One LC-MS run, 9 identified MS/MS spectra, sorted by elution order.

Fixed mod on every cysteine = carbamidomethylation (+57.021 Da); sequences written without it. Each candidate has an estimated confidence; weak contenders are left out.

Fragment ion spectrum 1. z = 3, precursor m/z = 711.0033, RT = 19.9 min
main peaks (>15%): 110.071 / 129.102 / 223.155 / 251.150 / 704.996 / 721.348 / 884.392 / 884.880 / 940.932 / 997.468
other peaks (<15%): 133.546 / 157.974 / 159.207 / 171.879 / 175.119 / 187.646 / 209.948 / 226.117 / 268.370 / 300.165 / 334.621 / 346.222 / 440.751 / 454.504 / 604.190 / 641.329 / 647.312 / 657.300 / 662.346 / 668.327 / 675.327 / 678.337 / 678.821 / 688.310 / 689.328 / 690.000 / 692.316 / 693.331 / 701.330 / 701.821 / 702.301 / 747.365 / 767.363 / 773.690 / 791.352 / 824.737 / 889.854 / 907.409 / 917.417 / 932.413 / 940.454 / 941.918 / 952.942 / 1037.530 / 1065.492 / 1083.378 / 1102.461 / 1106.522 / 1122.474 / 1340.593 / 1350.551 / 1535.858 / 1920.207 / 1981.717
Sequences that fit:
1) HLLGETRSDGSACNSGISGGR, probability 0.90
Monoisotopic mass: 2129.9872 Da | Precursor mass error: +0.4 ppm | Matched intensity: 53% | Bonds covered: 9 of 20 | Residues the ladder does not order: G4-E5, T6-D9, S11-A12, N14-G20
Fragment assignments: immonium H at 110.071 | y(1) at 175.119 | a(2) at 223.155 | b(2) at 251.150 | b(3)-H2O at 346.222 | precursor-H2O 3+ at 704.996 | y(8) at 747.365 | y(16) 2+ at 791.352 | y(18) 2+ at 884.392 | y(9) at 907.409 | y(19)-NH3 2+ at 932.413 | y(19) 2+ at 940.932 | b(19)-NH3 2+ at 941.918 | y(20) 2+ at 997.468 | y(11) at 1065.492 | y(12) at 1122.474

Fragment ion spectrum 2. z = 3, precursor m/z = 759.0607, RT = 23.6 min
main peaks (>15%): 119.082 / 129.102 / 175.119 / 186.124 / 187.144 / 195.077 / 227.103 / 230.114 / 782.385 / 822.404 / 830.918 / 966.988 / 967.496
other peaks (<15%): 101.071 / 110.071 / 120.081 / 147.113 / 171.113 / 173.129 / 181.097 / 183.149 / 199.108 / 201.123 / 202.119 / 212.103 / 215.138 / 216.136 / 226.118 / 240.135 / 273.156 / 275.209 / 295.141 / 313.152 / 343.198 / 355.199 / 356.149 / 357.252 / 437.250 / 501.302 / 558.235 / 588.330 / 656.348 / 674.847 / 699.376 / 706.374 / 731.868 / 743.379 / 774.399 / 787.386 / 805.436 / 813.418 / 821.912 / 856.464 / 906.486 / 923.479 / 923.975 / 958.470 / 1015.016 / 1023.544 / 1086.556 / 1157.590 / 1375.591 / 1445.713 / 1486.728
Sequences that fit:
1) TQLSGKPTNSSATELSLRNDR, probability 0.90
Monoisotopic mass: 2274.1564 Da | Precursor mass error: +1.7 ppm | Matched intensity: 56% | Bonds covered: 9 of 20 | Residues the ladder does not order: T1-Q2, G5-K6, S10-E14, L15-D20
Fragment assignments: immonium Q at 101.071 | internal PT-CO at 171.113 | internal LS-CO at 173.129 | y(1) at 175.119 | internal PT-H2O at 181.097 | internal GK at 186.124 | internal PT at 199.108 | internal LS at 201.123 | a(2) at 202.119 | b(2)-H2O at 212.103 | b(2) at 230.114 | internal SGK at 273.156 | internal PTN-H2O at 295.141 | internal PTN at 313.152 | b(3) at 343.198 | y(7) 2+ at 437.250 | y(5)-NH3 at 656.348 | y(12) 2+ at 674.847 | y(13) 2+ at 731.868 | y(6)-NH3 at 743.379 | y(14) 2+ at 782.385 | y(15)-H2O 2+ at 821.912 | y(15)-NH3 2+ at 822.404 | y(15) 2+ at 830.918 | y(7)-NH3 at 856.464 | y(17) 2+ at 923.479 | y(17) 2+ M+1 at 923.975 | y(18) 2+ at 966.988 | y(18) 2+ M+1 at 967.496 | y(19)-NH3 2+ at 1015.016 | y(9)-NH3 at 1086.556 | y(10)-NH3 at 1157.590 | y(13)-NH3 at 1445.713

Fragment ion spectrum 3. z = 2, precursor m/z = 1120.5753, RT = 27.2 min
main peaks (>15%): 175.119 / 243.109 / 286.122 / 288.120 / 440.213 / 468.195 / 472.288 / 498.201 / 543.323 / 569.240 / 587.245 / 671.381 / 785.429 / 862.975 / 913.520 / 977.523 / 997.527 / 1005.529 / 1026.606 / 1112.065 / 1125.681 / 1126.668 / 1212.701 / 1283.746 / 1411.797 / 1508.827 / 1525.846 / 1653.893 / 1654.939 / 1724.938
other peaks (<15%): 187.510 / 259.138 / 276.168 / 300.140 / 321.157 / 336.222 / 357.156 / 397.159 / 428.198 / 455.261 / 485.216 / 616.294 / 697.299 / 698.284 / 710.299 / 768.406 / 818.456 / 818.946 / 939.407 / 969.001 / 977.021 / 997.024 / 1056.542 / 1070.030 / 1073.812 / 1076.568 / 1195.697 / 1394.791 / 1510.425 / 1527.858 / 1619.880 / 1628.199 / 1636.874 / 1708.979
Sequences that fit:
1) TEGPMAQNQASVLKNQAPVTR, probability 0.99
Monoisotopic mass: 2239.1379 Da | Precursor mass error: -0.8 ppm | Matched intensity: 82% | Bonds covered: 17 of 20 | Residues the ladder does not order: T1-E2, P4-M5, P18-V19
Fragment assignments: y(1) at 175.119 | internal QN at 243.109 | y(2)-NH3 at 259.138 | y(2) at 276.168 | internal GPM at 286.122 | b(3) at 288.120 | internal PMA at 300.140 | internal GPMA at 357.156 | internal PMAQ at 428.198 | y(4)-NH3 at 455.261 | y(4) at 472.288 | b(5)-H2O at 498.201 | y(5) at 543.323 | b(6)-H2O at 569.240 | b(6) at 587.245 | y(6) at 671.381 | b(7)-H2O at 697.299 | b(7)-NH3 at 698.284 | y(7)-NH3 at 768.406 | y(7) at 785.429 | y(15)-H2O 2+ at 818.456 | y(15)-NH3 2+ at 818.946 | y(16) 2+ at 862.975 | y(8) at 913.520 | b(9)-H2O at 939.407 | y(18) 2+ at 977.021 | y(18) 2+ M+1 at 977.523 | y(19)-NH3 2+ at 997.024 | y(19)-NH3 2+ M+1 at 997.527 | y(19) 2+ at 1005.529 | y(9) at 1026.606 | precursor-NH3 2+ at 1112.065 | y(10) at 1125.681 | y(11)-NH3 at 1195.697 | y(11) at 1212.701 | y(12) at 1283.746 | y(13)-NH3 at 1394.791 | y(13) at 1411.797 | y(14)-NH3 at 1508.827 | y(14) at 1525.846 | y(15)-NH3 at 1636.874 | y(15) at 1653.893 | y(16) at 1724.938

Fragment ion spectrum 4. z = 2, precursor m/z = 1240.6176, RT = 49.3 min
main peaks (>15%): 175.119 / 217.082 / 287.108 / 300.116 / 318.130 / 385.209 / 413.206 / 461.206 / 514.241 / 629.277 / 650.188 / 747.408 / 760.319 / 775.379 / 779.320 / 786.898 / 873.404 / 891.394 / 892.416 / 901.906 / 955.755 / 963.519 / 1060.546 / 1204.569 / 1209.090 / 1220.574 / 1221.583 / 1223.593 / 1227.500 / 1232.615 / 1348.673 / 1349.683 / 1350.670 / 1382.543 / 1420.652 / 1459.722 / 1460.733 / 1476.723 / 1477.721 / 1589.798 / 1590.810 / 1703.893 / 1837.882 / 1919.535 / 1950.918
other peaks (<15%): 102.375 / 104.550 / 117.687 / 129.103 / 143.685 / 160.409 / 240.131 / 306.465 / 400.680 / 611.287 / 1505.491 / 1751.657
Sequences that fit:
1) SETITDMLLQKCPTDLSCVIR, probability 0.90
Monoisotopic mass: 2479.2121 Da | Precursor mass error: +3.5 ppm | Matched intensity: 61% | Bonds covered: 9 of 20 | Residues the ladder does not order: S1-E2, I4-L8, P13-D15, L16-I20
Fragment assignments: y(1) at 175.119 | b(2) at 217.082 | b(3)-H2O at 300.116 | b(3) at 318.130 | b(4)-H2O at 413.206 | internal ITDM at 461.206 | b(5)-H2O at 514.241 | b(6)-H2O at 629.277 | y(6) at 747.408 | b(7)-H2O at 760.319 | y(13)-NH3 2+ at 786.898 | b(8)-H2O at 873.404 | y(9) at 1060.546 | y(10) at 1220.574 | y(10) M+1 at 1221.583 | y(11) at 1348.673 | y(12)-NH3 at 1459.722 | y(12)-NH3 M+1 at 1460.733 | y(12) at 1476.723 | y(12) M+1 at 1477.721 | y(13) at 1589.798 | y(13) M+1 at 1590.810

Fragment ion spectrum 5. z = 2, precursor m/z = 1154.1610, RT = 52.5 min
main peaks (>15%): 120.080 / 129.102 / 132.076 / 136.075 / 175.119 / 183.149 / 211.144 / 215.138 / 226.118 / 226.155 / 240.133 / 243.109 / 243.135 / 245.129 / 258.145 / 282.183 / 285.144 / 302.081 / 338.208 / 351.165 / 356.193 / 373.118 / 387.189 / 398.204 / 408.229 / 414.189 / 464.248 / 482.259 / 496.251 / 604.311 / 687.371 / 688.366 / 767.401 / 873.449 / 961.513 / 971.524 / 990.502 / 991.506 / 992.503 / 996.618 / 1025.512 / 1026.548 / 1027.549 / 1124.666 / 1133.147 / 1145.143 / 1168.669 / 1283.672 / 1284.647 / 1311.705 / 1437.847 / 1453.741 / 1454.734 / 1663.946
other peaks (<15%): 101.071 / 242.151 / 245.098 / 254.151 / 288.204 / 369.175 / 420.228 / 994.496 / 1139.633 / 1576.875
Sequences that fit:
1) NQLGTISREALQPLASLQVLR, probability 0.90
Monoisotopic mass: 2306.3070 Da | Precursor mass error: +0.2 ppm | Matched intensity: 25% | Bonds covered: 7 of 20 | Residues the ladder does not order: N1-Q2, G4-R8, E9-L11, P13-V19
Fragment assignments: immonium Q at 101.071 | y(1) at 175.119 | b(2) at 243.109 | internal PLA at 282.183 | y(2) at 288.204 | b(3) at 356.193 | b(5)-H2O at 496.251 | y(9) at 996.618 | y(10) at 1124.666 | precursor-H2O 2+ at 1145.143 | b(12) at 1311.705 | y(13) at 1437.847 | y(15)-NH3 at 1663.946

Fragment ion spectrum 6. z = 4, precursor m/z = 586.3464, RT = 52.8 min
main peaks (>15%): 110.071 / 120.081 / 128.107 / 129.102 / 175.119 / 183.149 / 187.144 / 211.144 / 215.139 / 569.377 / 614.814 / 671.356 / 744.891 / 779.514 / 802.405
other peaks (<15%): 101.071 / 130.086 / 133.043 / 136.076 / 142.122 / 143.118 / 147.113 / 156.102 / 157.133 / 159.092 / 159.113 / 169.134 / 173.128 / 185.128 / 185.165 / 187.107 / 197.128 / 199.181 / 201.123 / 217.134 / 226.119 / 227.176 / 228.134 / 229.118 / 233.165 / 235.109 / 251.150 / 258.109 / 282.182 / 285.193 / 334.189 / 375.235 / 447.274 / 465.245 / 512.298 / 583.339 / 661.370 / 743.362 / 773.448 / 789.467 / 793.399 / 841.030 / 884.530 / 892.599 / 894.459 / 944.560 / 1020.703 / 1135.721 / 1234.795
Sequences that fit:
1) TIVSCTPVHLVDKLPLPIALR, probability 0.90
Monoisotopic mass: 2341.3556 Da | Precursor mass error: +0.4 ppm | Matched intensity: 43% | Bonds covered: 9 of 20 | Residues the ladder does not order: T1-I2, V3-T6, P7-L10, P15-L16, P17-L20
Fragment assignments: immonium H at 110.071 | immonium C(cam) at 133.043 | y(1) at 175.119 | a(2) at 187.144 | b(2)-H2O at 197.128 | b(2) at 215.139 | internal PIA at 282.182 | y(5) 2+ at 285.193 | internal PVH at 334.189 | internal PVHL at 447.274 | internal HLVD at 465.245 | y(5) at 569.377 | internal PVHLVD at 661.370 | y(7) at 779.514 | y(15) 2+ at 841.030 | y(8) at 892.599 | y(9) at 1020.703 | y(10) at 1135.721 | y(11) at 1234.795

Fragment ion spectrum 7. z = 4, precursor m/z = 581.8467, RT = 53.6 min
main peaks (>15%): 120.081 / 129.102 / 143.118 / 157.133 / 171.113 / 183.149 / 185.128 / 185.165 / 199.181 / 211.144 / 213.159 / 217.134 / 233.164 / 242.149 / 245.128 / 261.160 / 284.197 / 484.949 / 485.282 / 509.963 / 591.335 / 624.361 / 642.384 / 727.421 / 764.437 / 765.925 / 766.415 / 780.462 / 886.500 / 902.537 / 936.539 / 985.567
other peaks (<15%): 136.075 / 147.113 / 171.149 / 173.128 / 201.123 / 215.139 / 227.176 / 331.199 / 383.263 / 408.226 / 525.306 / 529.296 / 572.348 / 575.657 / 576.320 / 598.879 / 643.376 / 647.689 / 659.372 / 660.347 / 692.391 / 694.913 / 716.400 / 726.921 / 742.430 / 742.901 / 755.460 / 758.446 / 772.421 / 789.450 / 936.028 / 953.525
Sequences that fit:
1) AVAIVVPFPLLVAKFEHFQAK, probability 0.90
Monoisotopic mass: 2323.3456 Da | Precursor mass error: +5.2 ppm | Matched intensity: 41% | Bonds covered: 8 of 20 | Residues the ladder does not order: A1-V2, P7-F8, P9-L10, L11-A20
Fragment assignments: immonium F at 120.081 | y(1)-H2O at 129.102 | a(2) at 143.118 | y(1) at 147.113 | b(2) at 171.113 | y(2)-NH3 at 201.123 | b(3) at 242.149 | internal VAI at 284.197 | internal VAIV at 383.263 | y(13) 3+ at 509.963 | y(15) 3+ at 591.335 | y(16) 3+ at 624.361 | y(11) 2+ at 659.372 | y(13) 2+ at 764.437 | y(15) 2+ at 886.500 | y(16) 2+ at 936.028 | y(17) 2+ at 985.567

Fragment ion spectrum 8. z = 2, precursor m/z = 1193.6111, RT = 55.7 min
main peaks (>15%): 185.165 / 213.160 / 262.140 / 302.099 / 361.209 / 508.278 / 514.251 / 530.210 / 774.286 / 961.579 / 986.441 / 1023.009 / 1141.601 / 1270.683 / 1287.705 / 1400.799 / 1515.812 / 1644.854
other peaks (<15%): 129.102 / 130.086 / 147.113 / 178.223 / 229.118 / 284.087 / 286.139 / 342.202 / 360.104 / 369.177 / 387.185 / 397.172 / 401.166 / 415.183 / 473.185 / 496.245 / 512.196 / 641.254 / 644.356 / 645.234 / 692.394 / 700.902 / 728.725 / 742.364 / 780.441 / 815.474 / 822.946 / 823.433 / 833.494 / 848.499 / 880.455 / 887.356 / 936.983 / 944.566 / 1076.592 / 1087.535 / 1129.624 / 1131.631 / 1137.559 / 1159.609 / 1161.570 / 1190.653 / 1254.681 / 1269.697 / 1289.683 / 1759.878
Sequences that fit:
1) IVEGDLDEDLPNDLRALFVDK, probability 0.99
Monoisotopic mass: 2385.2064 Da | Precursor mass error: +0.5 ppm | Matched intensity: 75% | Bonds covered: 17 of 20 | Residues the ladder does not order: I1-V2, G4-D5, A16-L17
Fragment assignments: y(1)-H2O at 129.102 | y(1)-NH3 at 130.086 | y(1) at 147.113 | a(2) at 185.165 | b(2) at 213.160 | internal VE at 229.118 | y(2) at 262.140 | internal EGD-H2O at 284.087 | internal VEG at 286.139 | internal EGD at 302.099 | b(3) at 342.202 | internal DED at 360.104 | y(3) at 361.209 | internal VEGD at 401.166 | internal EGDL at 415.183 | internal DLDE at 473.185 | b(5)-H2O at 496.245 | y(4) at 508.278 | b(5) at 514.251 | y(11) 2+ at 644.356 | y(6) at 692.394 | y(12) 2+ at 700.902 | b(7) at 742.364 | y(14) 2+ at 822.946 | y(7) at 848.499 | y(15) 2+ at 880.455 | y(16) 2+ at 936.983 | y(8)-NH3 at 944.566 | y(8) at 961.579 | b(9) at 986.441 | y(18) 2+ at 1023.009 | y(9) at 1076.592 | y(19) 2+ at 1087.535 | y(10) at 1190.653 | y(11)-H2O at 1269.697 | y(11)-NH3 at 1270.683 | y(11) at 1287.705 | y(12) at 1400.799 | y(13) at 1515.812 | y(14) at 1644.854 | y(15) at 1759.878

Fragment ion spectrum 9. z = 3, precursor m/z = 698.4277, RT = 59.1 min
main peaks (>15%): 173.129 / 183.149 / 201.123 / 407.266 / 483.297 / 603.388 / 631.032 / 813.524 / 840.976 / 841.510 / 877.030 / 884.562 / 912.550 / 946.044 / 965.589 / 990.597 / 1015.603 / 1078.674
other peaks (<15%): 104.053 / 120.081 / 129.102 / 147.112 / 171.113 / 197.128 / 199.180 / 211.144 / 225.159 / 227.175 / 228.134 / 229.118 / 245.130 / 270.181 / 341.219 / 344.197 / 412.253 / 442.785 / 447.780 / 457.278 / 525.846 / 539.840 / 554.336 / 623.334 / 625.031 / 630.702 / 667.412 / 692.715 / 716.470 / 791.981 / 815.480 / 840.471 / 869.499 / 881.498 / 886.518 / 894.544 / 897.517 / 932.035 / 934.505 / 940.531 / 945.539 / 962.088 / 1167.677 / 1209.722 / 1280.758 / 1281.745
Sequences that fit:
1) IGVAAVVRGAALMAPLPVFIK, probability 0.99
Monoisotopic mass: 2092.2595 Da | Precursor mass error: +0.9 ppm | Matched intensity: 70% | Bonds covered: 15 of 20 | Residues the ladder does not order: V7-A10, P17-V18, F19-I20
Fragment assignments: immonium M at 104.053 | immonium F at 120.081 | y(1)-H2O at 129.102 | y(1) at 147.112 | b(2) at 171.113 | internal PL-CO at 183.149 | internal PV at 197.128 | internal PL at 211.144 | internal GVA at 228.134 | internal LM at 245.130 | b(3) at 270.181 | b(4) at 341.219 | internal PVF at 344.197 | y(3) at 407.266 | b(5) at 412.253 | y(8) 2+ at 442.785 | b(10) 2+ at 447.780 | internal LPVF at 457.278 | b(11) 2+ at 483.297 | b(12) 2+ at 539.840 | internal PLPVF at 554.336 | y(5) at 603.388 | y(6) at 716.470 | y(15) 2+ at 791.981 | y(7) at 813.524 | y(16) 2+ at 841.510 | y(17) 2+ at 877.030 | y(8) at 884.562 | b(10) at 894.544 | y(18) 2+ at 912.550 | y(19) 2+ at 962.088 | b(11) at 965.589 | y(20) 2+ at 990.597 | y(9) at 1015.603 | b(12) at 1078.674 | b(13) at 1209.722 | b(14) at 1280.758

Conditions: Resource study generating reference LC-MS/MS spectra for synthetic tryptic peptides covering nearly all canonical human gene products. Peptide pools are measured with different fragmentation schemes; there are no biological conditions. The sample: run type: standard. Tandem mass spectra were obtained by HCD. These are synthetic peptides, not a digest.